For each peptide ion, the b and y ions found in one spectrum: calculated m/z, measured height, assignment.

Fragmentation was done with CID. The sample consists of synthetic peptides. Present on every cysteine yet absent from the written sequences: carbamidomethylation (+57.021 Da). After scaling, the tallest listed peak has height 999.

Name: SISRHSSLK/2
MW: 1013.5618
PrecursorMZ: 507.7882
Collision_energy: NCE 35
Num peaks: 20
147.113 90 y1
201.123 90 b2
260.197 150 y2
288.155 20 b3
291.161 30 b5^2
334.677 50 b6^2
347.229 130 y3
364.214 40 y6^2
378.193 340 b7^2
407.730 320 y7^2
434.261 599 y4
444.257 300 b4
464.272 130 y8^2
571.320 140 y5
581.315 250 b5
668.347 240 b6
727.421 70 y6
755.379 280 b7
814.453 330 y7
868.464 999 b8

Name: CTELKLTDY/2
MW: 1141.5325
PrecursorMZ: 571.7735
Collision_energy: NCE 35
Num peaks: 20
182.081 230 y1
262.086 290 b2
297.108 400 y2
373.199 150 b6^2
391.128 260 b3
398.156 130 y3
423.723 50 b7^2
441.234 30 y7^2
481.237 999 b8^2
491.758 939 y8^2
504.212 260 b4
511.240 160 y4
632.307 90 b5
639.335 420 y5
745.391 210 b6
752.419 430 y6
846.439 559 b7
881.461 649 y7
961.466 559 b8
982.509 40 y8

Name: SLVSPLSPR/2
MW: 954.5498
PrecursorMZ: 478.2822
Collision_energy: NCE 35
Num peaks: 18
175.119 110 y1
201.123 410 b2
236.648 10 y4^2
272.172 160 y2
285.174 290 y5^2
300.192 370 b3
328.690 110 y6^2
359.204 150 y3
378.224 559 y7^2
387.224 519 b4
434.766 90 y8^2
472.288 170 y4
569.341 809 y5
597.361 120 b6
656.373 999 y6
684.393 110 b7
755.441 689 y7
781.445 60 b8

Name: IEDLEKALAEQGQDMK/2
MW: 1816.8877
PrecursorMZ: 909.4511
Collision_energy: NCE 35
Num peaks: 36
278.153 170 y2
358.161 160 b3
393.180 60 y3
453.703 10 y8^2
471.245 50 b4
521.239 40 y4
556.795 10 b10^2
578.260 280 y5
600.288 180 b5
609.811 70 y11^2
649.335 20 b12^2
674.332 40 y12^2
706.319 300 y6
713.365 30 b13^2
728.383 120 b6
730.874 290 y13^2
770.878 50 b14^2
788.388 579 y14^2
799.420 430 b7
835.361 500 y7
836.398 170 b15^2
852.909 110 y15^2
912.504 60 b8
983.541 320 b9
1019.483 779 y9
1090.520 999 y10
1112.583 310 b10
1218.615 500 y11
1240.642 150 b11
1297.663 50 b12
1347.657 180 y12
1425.722 100 b13
1460.741 20 y13
1540.749 659 b14
1575.768 20 y14
1671.789 90 b15